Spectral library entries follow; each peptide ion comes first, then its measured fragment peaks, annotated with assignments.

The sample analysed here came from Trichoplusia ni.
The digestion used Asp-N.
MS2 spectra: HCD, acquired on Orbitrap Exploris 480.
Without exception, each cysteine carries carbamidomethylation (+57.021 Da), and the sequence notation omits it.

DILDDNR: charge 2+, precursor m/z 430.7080
(129.103 10),
(133.061 4),
(136.076 3),
(141.103 4),
(145.622 1),
(147.113 2),
(156.077 2),
(156.102 6),
(157.134 2),
(175.119 5) y1,
(176.502 1),
(183.113 5),
(185.056 3),
(187.108 4),
(199.181 1),
(201.123 100) a2,
(217.001 1),
(229.119 11) b2,
(272.135 3) y2-NH3,
(275.126 3),
(289.162 31) y2,
(289.181 2),
(323.665 2),
(347.213 2),
(403.335 1),
(403.753 2),
(404.189 12) y3,
(424.915 2),
(428.743 2),
(454.503 1),
(485.166 2),
(493.299 2),
(502.191 2) y4-NH3,
(519.216 22) y4,
(558.820 2),
(569.340 2),
(615.276 4) y5-NH3,
(632.234 3),
(632.300 57) y5,
(646.328 3),
(660.372 1),
(696.537 1),
(727.409 2),
(728.405 2)
ID confidence: near certain

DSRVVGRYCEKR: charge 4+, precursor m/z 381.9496
(129.103 38),
(130.051 8),
(133.061 23),
(159.077 11),
(161.711 7),
(175.119 23) y1,
(180.089 8) b3++,
(185.093 18),
(185.615 8),
(201.124 17),
(205.098 9),
(215.624 11),
(233.393 8),
(303.214 14) y2,
(315.692 11),
(319.527 11),
(323.547 7),
(324.695 100),
(339.207 15),
(348.538 10),
(352.684 9),
(353.191 8) y11++++,
(353.443 11) y11++++ M+1,
(358.431 10),
(359.168 17) b3,
(366.943 42),
(367.194 27),
(373.206 9),
(373.439 12),
(377.695 11) precursor-NH3++++,
(404.262 23),
(430.241 10) a4,
(431.059 10),
(458.237 12) b4,
(470.586 45) y11+++,
(474.584 10),
(476.227 10) y7-NH3++,
(484.740 57) y7++,
(534.277 29) y8++,
(551.332 49),
(729.849 7),
(917.038 8)
ID confidence: near certain

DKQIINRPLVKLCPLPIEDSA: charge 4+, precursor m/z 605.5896
(120.081 51),
(129.102 100),
(130.050 8),
(133.043 21) C(cam) immonium,
(159.077 23) y2-H2O,
(175.072 21),
(177.087 81) y2,
(183.149 62),
(203.066 37),
(209.092 22),
(211.144 30),
(217.083 8),
(218.060 18),
(226.119 51) b2-H2O,
(227.066 24),
(228.098 10),
(244.129 38) b2,
(245.077 7),
(274.104 24) y3-H2O,
(274.121 8),
(292.114 8) y3,
(339.130 13),
(340.187 20) internal PIE,
(354.177 9) b3-H2O,
(371.176 8) internal LCP,
(372.190 26) b3,
(385.136 9),
(393.225 7),
(455.215 41) internal PIED,
(485.273 19) b4,
(505.984 12),
(523.232 7),
(525.258 8),
(526.977 32) b13+++,
(531.738 17),
(539.825 9) b9++,
(549.349 7),
(550.328 7) internal PLPIE,
(556.289 10),
(557.292 15),
(559.330 16) b14+++,
(559.663 20) b14+++ M+1,
(570.790 7),
(573.298 11),
(582.358 10),
(587.692 24),
(589.355 11) b10++,
(591.682 19),
(596.763 18),
(597.023 85) b15+++,
(612.354 17),
(614.367 10),
(620.042 52),
(629.373 26) b16+++,
(653.299 7),
(653.404 7) b11++,
(657.737 12),
(684.386 11),
(695.950 11),
(697.362 7),
(701.938 7),
(709.946 7) b12++,
(717.419 7),
(732.316 10),
(733.319 12),
(743.971 17),
(748.756 8),
(750.962 8),
(751.460 9),
(754.411 10),
(757.968 10),
(758.469 18),
(765.462 9),
(773.465 7),
(789.969 15) b13++,
(808.499 13),
(810.913 11),
(815.016 7),
(821.995 8),
(822.493 16),
(824.498 8),
(838.494 16) b14++,
(844.422 8),
(845.417 22),
(847.417 8),
(873.013 8),
(879.536 8),
(880.005 14),
(881.034 19),
(881.533 24),
(895.034 37) b15++,
(929.561 8),
(936.551 8),
(937.046 10),
(1000.581 13),
(1001.081 17),
(1119.534 7),
(1177.710 15) b10,
(1178.697 8),
(1191.706 13)
ID confidence: near certain